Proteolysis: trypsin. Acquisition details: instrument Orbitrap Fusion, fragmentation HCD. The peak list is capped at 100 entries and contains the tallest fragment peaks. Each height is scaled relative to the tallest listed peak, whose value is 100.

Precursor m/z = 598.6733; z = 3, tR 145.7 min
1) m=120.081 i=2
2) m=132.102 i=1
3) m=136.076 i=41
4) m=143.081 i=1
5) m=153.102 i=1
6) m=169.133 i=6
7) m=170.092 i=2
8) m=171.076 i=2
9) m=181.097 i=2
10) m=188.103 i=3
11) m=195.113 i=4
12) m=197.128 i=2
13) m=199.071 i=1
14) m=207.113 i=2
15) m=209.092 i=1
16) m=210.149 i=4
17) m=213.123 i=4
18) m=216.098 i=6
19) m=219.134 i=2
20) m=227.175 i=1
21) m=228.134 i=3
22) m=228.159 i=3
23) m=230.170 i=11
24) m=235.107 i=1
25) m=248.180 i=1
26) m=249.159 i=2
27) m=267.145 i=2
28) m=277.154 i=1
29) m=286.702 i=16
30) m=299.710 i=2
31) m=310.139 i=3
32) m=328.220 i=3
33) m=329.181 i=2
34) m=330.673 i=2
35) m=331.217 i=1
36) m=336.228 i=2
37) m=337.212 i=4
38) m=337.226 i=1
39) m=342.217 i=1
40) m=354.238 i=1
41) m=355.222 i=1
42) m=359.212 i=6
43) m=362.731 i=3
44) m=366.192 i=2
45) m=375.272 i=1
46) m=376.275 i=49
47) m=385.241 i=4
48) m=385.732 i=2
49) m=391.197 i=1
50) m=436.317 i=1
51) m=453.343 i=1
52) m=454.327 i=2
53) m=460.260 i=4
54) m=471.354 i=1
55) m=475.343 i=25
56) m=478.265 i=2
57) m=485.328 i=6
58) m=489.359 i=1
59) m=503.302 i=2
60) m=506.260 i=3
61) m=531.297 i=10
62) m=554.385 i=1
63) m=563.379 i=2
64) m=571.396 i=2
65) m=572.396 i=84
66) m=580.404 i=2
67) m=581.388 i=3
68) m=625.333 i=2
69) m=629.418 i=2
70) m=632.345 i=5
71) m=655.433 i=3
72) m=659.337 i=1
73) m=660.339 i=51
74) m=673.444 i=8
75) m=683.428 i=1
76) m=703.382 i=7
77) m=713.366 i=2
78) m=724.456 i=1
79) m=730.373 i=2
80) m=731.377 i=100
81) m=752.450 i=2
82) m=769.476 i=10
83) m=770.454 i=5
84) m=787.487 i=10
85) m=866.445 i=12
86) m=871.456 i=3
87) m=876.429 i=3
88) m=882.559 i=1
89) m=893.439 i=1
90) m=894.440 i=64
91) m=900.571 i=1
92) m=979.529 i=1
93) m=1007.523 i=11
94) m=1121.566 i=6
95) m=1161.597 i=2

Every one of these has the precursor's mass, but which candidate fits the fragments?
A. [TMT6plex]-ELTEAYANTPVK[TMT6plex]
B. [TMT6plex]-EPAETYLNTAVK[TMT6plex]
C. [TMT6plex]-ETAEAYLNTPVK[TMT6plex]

[TMT6plex]-ETAEAYLNTPVK[TMT6plex], listed as C. Matched b and y ions per candidate: 10 for A, 3 for B and 16 for C.

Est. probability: 99%
Assignments:
* 376.275 = y1 +K[TMT6plex]
* 475.343 = y2 +V
* 572.396 = y3 +P
* 286.702 = y3^2+
* 673.444 = y4 +T
* 337.226 = y4^2+
* 787.487 = y5 +N
* 900.571 = y6 +L
* 359.212 = b1 +[TMT6plex]-E
* 460.260 = b2 +T
* 531.297 = b3 +A
* 660.339 = b4 +E
* 731.377 = b5 +A
* 894.440 = b6 +Y
* 1007.523 = b7 +L
* 1121.566 = b8 +N
* 554.385 = y3-18
* 655.433 = y4-18
* 328.220 = y4-18^2+
* 769.476 = y5-18
* 770.454 = y5-17
* 385.241 = y5-18^2+
* 385.732 = y5-17^2+
* 882.559 = y6-18
* 713.366 = b5-18
* 876.429 = b6-18
* 331.217 = a1
* 503.302 = a3
* 632.345 = a4
* 703.382 = a5
* 866.445 = a6
* 979.529 = a7
* 169.133 = int PV-28
* 188.103 = int NT-28
* 197.128 = int PV
* 207.113 = int AY-28
* 216.098 = int NT
* 228.134 = int LN
* 235.107 = int AY
* 249.159 = int YL-28
* 277.154 = int YL
* 329.181 = int LNT
* 391.197 = int YLN
* 136.076 = Y immonium
* 230.170 = whole tag